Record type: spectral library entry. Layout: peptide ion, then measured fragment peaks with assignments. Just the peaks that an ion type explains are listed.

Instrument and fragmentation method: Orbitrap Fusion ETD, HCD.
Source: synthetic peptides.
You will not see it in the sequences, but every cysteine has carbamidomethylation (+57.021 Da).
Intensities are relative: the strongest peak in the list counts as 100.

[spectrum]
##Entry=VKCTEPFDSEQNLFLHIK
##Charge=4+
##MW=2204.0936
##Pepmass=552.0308
mz|Abund|annotation
101.0707|8|imm(Q)
102.0548|9|imm(E)
110.0715|33|imm(H)
120.0809|100|imm(F)
129.1020|44|y1-H2O
130.0863|11|y1-NH3
133.0423|5|imm(C(cam))
147.1132|33|y1
245.1299|5|b4^2
260.1980|19|y2
349.1709|5|b6-H2O^2
358.1758|29|b6^2
360.1544|8|int(PFD)
397.2570|22|y3
489.2402|6|b4
510.3427|22|y4
597.2685|8|b10^2
600.2906|8|b5-H2O
618.2838|35|b5
657.4048|53|y5
672.3493|23|y11^2
715.3575|6|b6
794.4210|11|y13^2
884.5302|19|y7
Conf.: secure, 99%